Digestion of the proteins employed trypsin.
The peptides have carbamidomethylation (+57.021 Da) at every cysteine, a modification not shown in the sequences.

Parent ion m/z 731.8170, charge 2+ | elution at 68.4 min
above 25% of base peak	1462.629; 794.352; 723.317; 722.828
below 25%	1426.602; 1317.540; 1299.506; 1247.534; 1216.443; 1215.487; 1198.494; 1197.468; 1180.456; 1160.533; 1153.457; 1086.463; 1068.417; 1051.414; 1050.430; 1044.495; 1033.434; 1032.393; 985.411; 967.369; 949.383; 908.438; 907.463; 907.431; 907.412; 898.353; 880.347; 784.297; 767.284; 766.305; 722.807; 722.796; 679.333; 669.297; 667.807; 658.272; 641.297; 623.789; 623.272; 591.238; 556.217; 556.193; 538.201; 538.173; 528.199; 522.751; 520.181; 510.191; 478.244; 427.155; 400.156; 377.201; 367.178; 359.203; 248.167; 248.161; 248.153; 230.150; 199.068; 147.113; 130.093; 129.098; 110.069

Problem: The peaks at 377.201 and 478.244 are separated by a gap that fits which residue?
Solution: The spacing of 101.043 matches threonine (T), whose residue mass is 101.048.

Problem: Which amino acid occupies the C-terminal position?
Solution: Lysine (K)

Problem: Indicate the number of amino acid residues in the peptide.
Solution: Length: 13 residues.

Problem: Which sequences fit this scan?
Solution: ESSDHLDNSTETK, probability 0.99

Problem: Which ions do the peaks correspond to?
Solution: 147.113: y(1), 248.161: y(2), 377.201: y(3), 478.244: y(4), 679.333: y(6), 794.352: y(7), 907.431: y(8), 1044.495: y(9), 522.751: y(9)(2+), 623.789: y(11)(2+), 556.193: b(5), 784.297: b(7), 898.353: b(8), 1215.487: b(11), 230.150: y(2)-H2O, 199.068: b(2)-H2O, 766.305: b(7)-H2O, 880.347: b(8)-H2O, 967.369: b(9)-H2O, 1068.417: b(10)-H2O, 1197.468: b(11)-H2O, 1299.506: b(12)-NH3, 722.807: p-H2O(2+), 723.317: p-NH3(2+), 1462.629: p, 427.155: internal SSDH, 110.069: immonium H